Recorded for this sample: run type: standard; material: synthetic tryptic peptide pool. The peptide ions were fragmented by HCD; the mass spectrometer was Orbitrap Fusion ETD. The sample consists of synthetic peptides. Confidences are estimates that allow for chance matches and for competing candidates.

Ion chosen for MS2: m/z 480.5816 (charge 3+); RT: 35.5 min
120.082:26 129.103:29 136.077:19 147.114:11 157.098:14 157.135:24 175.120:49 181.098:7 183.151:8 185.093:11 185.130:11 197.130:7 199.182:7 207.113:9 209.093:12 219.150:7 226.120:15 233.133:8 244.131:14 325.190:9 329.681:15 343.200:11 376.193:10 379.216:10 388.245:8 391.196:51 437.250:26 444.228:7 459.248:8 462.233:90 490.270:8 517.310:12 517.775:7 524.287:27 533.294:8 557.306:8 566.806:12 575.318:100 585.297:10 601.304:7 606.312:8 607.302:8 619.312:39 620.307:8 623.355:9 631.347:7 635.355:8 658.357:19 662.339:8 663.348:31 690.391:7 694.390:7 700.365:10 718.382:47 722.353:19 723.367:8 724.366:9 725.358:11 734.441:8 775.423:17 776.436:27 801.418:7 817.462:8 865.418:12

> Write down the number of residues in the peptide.
12 residues long.

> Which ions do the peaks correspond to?
120.082 [imm. F]; 157.135 [internal-LA-28]; 175.120 [y1]; 185.130 [internal-LA]; 226.120 [b2-18]; 244.131 [b2]; 325.190 [b3-18]; 343.200 [b3]; 376.193 [internal-VFE]; 391.196 [y3]; 444.228 [y4-18]; 459.248 [precursor-64^3]; 462.233 [y4]; 490.270 [b4]; 557.306 [y5-18]; 575.318 [y5]; 601.304 [b5-18]; 619.312 [b5]; 620.307 [b5 isotope]; 658.357 [y6-64]; 690.391 [a6]; 700.365 [b6-18]; 718.382 [b6]; 722.353 [y6]; 723.367 [y6 isotope]; 801.418 [b7-64]; 865.418 [b7]

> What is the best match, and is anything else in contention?
DKVFEVM[Oxidation]LATDR
ID confidence: very strong

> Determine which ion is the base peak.
m/z: 575.318 | Ion: y5 | Description: the last 5 residues (LATDR), charge 1+